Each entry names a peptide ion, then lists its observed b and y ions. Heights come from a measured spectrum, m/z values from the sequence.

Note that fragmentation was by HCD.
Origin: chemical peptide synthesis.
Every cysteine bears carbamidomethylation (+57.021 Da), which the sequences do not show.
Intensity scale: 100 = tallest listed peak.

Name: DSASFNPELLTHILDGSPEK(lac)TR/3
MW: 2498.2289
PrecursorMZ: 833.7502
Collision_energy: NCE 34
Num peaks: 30
175.119 39 y1
203.066 35 b2
274.103 23 b3
276.167 4 y2
351.693 6 y5++
361.135 20 b4
476.283 10 y3
622.247 4 b6
662.846 15 y11++
702.378 41 y5
713.354 7 b13++
713.370 7 y12++
769.896 5 b14++
769.912 5 y13++
789.410 12 y6
826.454 10 y14++
846.432 94 y7
890.976 4 y15++
939.502 88 y16++
961.458 63 y8
996.523 23 y17++
1070.058 8 y18++
1074.543 100 y9
1113.574 23 y19++
1187.627 57 y10
1324.686 50 y11
1425.733 44 y12
1538.785 19 b14
1538.817 19 y13
1651.901 7 y14

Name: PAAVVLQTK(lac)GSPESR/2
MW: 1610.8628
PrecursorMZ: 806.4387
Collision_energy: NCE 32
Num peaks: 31
169.097 42 b2
175.119 16 y1
240.134 100 b3
262.151 20 y2
339.203 100 b4
391.194 4 y3
416.712 1 y7++
438.271 54 b5
488.246 28 y4
531.265 1 y9++
551.355 16 b6
575.278 12 y5
587.807 2 y10++
632.300 42 y6
637.341 1 y11++
679.414 9 b7
686.875 1 y12++
719.383 1 b14++
722.394 1 y13++
780.461 5 b8
832.416 18 y7
933.464 37 y8
980.578 2 b9
1037.599 1 b10
1061.522 47 y9
1124.631 3 b11
1174.606 64 y10
1273.675 36 y11
1372.743 9 y12
1443.780 6 y13
1514.817 3 y14

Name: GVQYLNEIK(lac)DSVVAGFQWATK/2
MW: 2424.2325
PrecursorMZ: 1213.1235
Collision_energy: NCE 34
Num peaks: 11
147.113 25 y1
157.097 32 b2
248.160 33 y2
285.156 100 b3
505.277 63 y4
780.404 19 y6
837.425 40 y7
908.462 64 y8
1007.531 43 y9
1308.658 23 y12
1508.774 39 y13

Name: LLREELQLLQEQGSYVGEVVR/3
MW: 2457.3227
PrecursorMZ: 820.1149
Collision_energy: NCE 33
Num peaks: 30
175.119 18 y1
227.175 6 b2
274.187 5 y2
373.256 11 y3
377.727 4 b6++
383.277 4 b3
441.756 21 b7++
498.298 17 b8++
502.298 5 y4
512.319 2 b4
554.840 5 b9++
559.320 55 y5
641.362 16 b5
658.388 33 y6
683.390 5 b11++
754.446 16 b6
775.930 4 b13++
821.452 30 y7
882.504 76 b7
908.484 27 y8
909.491 13 y16++
965.505 100 y9
995.588 77 b8
1093.564 43 y10
1108.672 59 b9
1222.606 43 y11
1236.731 18 b10
1350.665 26 y12
1365.774 13 b11
1463.749 7 y13

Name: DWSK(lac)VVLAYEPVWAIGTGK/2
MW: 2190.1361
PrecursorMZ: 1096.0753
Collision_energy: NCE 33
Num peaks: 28
147.113 3 y1
204.134 16 y2
302.114 76 b2
305.182 15 y3
362.203 70 y4
389.146 9 b3
475.287 60 y5
529.287 3 y10++
546.325 62 y6
589.262 30 b4
632.316 1 b10++
688.330 43 b5
730.377 3 b12++
732.404 63 y7
787.398 20 b6
831.472 4 y8
900.483 8 b7
928.525 100 y9
971.520 7 b8
1057.568 34 y10
1134.583 2 b9
1220.631 54 y11
1263.626 1 b10
1291.668 50 y12
1404.752 41 y13
1503.821 32 y14
1602.889 9 y15
1803.005 1 y16

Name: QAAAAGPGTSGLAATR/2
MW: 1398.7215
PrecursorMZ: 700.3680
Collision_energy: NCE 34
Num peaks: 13
175.119 10 y1
200.103 48 b2
271.140 47 b3
342.177 24 b4
413.214 6 b5
494.265 9 y11++
529.783 4 y12++
565.302 4 y13++
600.820 9 y14++
987.522 100 y11
1058.559 32 y12
1129.596 59 y13
1200.633 33 y14

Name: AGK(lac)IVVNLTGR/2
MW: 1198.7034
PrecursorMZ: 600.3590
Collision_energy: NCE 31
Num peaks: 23
129.066 2 b2
232.140 6 y2
329.182 100 b3
333.188 9 y3
377.727 1 b7++
379.730 1 y7++
436.272 1 y8++
442.266 12 b4
446.272 6 y4
513.303 1 b10++
536.330 2 y9++
541.334 5 b5
560.315 18 y5
564.840 1 y10++
640.403 1 b6
659.383 45 y6
754.446 1 b7
758.452 72 y7
867.530 1 b8
871.536 44 y8
968.578 1 b9
1071.652 1 y9
1128.674 1 y10